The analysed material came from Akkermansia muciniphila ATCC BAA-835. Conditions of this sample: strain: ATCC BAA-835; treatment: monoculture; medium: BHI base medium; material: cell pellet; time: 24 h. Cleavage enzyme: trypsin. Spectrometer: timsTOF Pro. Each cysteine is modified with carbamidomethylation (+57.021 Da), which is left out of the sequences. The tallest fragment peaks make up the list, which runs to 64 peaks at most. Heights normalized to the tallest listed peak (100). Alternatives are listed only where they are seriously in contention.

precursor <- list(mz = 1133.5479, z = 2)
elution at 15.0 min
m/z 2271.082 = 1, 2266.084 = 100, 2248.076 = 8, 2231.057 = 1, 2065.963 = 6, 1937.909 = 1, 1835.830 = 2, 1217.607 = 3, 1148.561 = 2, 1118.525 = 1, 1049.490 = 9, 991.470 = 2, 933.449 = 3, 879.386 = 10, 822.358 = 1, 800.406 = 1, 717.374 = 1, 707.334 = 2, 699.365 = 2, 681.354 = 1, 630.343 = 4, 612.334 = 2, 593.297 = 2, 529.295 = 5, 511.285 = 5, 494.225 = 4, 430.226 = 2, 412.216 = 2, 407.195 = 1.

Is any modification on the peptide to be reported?
Reportable modification: yes; deamidation on N10.

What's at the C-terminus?
Lysine, i.e. K.

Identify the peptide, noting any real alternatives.
TVGATVTSTN[+0.9840]GQVGIGDNVSMEK, probability 0.98

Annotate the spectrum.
{"407.20": "y3", "494.23": "y4", "593.30": "y5", "707.33": "y6", "822.36": "y7", "879.39": "y8", "1049.49": "y10", "1148.56": "y11", "1937.91": "y19", "2065.96": "y21", "430.23": "b5", "529.30": "b6", "630.34": "b7", "717.37": "b8", "933.45": "b10", "1118.53": "b12", "1217.61": "b13", "412.22": "b5-H2O", "511.29": "b6-H2O", "612.33": "b7-H2O", "699.37": "b8-H2O", "800.41": "b9-H2O", "2266.08": "parent"}

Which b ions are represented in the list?
b5, b6, b7, b8, b10, b12 and b13.

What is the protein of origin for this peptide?
Outer membrane autotransporter barrel domain protein (Amuc_0687, B2UPY9), residues 144 to 166.

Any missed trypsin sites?
Zero missed sites.

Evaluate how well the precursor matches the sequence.
Referenced to the computed m/z of 1133.5470, the error is +0.8 ppm.